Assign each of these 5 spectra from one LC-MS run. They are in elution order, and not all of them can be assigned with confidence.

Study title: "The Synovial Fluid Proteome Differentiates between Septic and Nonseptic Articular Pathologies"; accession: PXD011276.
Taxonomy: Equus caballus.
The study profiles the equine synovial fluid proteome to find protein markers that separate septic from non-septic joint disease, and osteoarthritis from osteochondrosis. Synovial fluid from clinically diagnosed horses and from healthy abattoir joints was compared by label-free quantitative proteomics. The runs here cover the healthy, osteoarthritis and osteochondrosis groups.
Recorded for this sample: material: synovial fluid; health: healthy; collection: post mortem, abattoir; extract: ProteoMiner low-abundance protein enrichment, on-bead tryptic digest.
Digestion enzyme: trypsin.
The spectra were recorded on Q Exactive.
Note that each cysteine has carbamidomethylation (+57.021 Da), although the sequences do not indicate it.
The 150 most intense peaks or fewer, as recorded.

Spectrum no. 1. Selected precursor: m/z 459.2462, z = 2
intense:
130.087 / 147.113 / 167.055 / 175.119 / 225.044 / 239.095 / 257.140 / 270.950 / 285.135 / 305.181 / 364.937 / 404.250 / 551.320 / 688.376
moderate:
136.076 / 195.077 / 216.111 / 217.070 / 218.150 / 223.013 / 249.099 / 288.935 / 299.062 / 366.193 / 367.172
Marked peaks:
y1 +K	147.11
y2 +A	218.15
y3 +S	305.18
y4 +V	404.25
y5 +F	551.32
y6 +H	688.38
b3 +TQH	367.17
y1-NH3	130.09
Assignment: TQHFVSAK 99%

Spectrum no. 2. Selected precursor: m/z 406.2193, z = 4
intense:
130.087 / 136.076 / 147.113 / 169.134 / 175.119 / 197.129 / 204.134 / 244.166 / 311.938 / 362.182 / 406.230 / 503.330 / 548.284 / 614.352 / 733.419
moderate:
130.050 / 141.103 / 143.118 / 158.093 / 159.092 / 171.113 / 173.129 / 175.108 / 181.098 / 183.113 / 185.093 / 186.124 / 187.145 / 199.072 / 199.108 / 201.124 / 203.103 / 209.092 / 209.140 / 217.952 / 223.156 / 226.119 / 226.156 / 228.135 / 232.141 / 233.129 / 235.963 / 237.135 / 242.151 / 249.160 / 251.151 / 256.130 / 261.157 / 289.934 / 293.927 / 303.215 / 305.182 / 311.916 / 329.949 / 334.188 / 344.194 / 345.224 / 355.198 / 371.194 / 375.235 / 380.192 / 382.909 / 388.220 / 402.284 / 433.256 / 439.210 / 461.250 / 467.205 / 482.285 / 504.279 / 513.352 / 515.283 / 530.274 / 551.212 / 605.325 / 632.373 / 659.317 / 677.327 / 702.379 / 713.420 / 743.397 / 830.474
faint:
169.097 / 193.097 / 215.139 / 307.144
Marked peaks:
y1 +K	147.11
y2 +R	303.22
y3 +V	402.28
y4 +T	503.33
y5 +E	632.37
y6 +T	733.42
y7 +P	830.47
b3 +EIH	380.19
y1-NH3	130.09
b3-H2O	362.18
b4-H2O	461.25
b5-H2O	548.28
b6-H2O	677.33
a2	215.14
Assignment: EIHVSEPPTETVRK 99%

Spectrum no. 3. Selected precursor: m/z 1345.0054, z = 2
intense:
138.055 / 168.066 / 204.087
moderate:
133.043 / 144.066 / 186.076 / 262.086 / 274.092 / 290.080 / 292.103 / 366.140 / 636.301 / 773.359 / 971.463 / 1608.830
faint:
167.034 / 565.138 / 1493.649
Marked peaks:
y5	636.30
y6 +H	773.36
y8 +PT	971.46
y12	1493.65
b2 +CE	290.08
b4 +CD	565.14
a1	133.04
a2	262.09
Assignment: CECDEGWSGDACQYPTHCDLTK 90%

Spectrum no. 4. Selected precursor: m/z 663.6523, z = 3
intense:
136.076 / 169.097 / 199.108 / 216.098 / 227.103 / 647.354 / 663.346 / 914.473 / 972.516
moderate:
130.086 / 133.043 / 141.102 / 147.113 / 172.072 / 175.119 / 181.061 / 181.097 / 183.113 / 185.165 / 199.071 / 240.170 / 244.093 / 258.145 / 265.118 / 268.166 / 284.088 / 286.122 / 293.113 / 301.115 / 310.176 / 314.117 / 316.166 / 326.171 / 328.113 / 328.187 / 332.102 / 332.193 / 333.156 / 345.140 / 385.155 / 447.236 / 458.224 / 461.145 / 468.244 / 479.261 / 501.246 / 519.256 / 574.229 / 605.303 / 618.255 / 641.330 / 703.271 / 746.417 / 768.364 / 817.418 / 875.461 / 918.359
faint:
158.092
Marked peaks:
y1 +K	147.11
y3 +GQ	332.19
y4 +F	479.26
y6 +PA	647.35
y7 +V	746.42
y8 +E	875.46
y9 +P	972.52
b2 +SQ	216.10
b3 +E	345.14
b4 +L	458.22
b5 +C	618.26
b8 +GNE	918.36
y1-NH3	130.09
y2-NH3	258.15
b2-NH3	199.07
b3-NH3	328.11
internal VPA	268.17
internal GNE	301.12
internal PAF	316.17
internal EVP	326.17
internal CGN	332.10
internal FGQ	333.16
internal CGNE	461.15
internal PAFGQ	501.25
internal PEVPAF	641.33
imm(C(cam))	133.04
Assignment: SQELCGNEVPEVPAFGQK 99%

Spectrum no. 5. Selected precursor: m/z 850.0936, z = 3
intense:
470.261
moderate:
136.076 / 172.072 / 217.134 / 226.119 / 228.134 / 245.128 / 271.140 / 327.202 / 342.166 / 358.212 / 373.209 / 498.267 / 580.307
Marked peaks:
y3 +PEK	373.21
y4 +P	470.26
b2 +GN	172.07
b3 +V	271.14
b5 +QV	498.27
b6-NH3	580.31
internal PF-CO	217.13
internal VQ	228.13
internal PF	245.13
internal VQV	327.20
internal IPF	358.21
imm(Y)	136.08
Assignment: GNVQVVIPFLTESYNSSQDPPEK 60% / none of these 40%